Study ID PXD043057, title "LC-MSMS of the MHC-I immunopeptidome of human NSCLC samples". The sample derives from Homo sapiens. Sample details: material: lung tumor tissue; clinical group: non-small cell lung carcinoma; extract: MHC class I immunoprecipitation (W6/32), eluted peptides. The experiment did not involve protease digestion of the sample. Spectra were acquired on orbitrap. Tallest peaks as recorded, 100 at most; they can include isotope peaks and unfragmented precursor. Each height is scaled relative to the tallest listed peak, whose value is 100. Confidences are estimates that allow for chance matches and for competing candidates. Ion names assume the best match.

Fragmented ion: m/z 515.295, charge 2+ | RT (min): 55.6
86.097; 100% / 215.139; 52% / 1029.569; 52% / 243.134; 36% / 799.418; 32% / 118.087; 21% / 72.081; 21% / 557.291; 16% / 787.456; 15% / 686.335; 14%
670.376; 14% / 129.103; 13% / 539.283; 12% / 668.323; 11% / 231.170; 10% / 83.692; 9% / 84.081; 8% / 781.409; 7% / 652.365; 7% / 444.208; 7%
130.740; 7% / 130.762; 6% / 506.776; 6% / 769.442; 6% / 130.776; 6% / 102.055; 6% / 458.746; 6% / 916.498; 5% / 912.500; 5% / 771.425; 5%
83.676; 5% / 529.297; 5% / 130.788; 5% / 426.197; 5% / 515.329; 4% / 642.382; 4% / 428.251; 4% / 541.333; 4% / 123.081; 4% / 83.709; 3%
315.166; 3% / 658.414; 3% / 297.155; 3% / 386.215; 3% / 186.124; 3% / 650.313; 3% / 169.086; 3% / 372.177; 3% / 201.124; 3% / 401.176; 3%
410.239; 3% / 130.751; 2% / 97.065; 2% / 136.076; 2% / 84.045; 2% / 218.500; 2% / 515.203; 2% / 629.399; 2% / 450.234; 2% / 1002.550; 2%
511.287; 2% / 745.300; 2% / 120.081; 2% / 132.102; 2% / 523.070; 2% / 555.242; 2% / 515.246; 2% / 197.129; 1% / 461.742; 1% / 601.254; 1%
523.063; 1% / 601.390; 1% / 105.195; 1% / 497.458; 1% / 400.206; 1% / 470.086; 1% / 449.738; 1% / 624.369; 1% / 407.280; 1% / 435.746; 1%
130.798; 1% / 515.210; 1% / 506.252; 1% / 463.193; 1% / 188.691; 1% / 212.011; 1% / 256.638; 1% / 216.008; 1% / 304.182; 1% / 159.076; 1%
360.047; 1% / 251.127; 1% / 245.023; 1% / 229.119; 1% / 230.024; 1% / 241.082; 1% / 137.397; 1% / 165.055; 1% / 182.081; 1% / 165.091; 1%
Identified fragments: 118.087 -> y1; 231.170 -> y2; 601.390 -> y5; 658.414 -> y6; 787.456 -> y7; 916.498 -> y8; 243.134 -> b2; 372.177 -> b3; 557.291 -> b5; 686.335 -> b6; 799.418 -> b7; 912.500 -> b8; 769.442 -> y7-H2O; 539.283 -> b5-H2O; 668.323 -> b6-H2O; 781.409 -> b7-H2O; 215.139 -> a2; 529.297 -> a5; 771.425 -> a7; 186.124 -> int GK; 297.155 -> int EGK-H2O; 315.166 -> int EGK; 428.251 -> int GKEI; 444.208 -> int EEGK; 72.081 -> Imm-V; 84.045 -> Imm-E-H2O; 84.081 -> Imm-K-NH3; 86.097 -> Imm-L/I; 102.055 -> Imm-E
Top candidate: LEEGKEILV
Probability: 99%
Modifications: none | Molecular formula: C46H80N10O16 | Calculated mass: 1028.5754 Da | Matched intensity: 64% | Cleavages seen: 8 of 8 | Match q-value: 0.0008 | Source protein: Cofilin-1 (CFL1, P23528) | Location: 49-57 | Observed mass: 1028.575 Da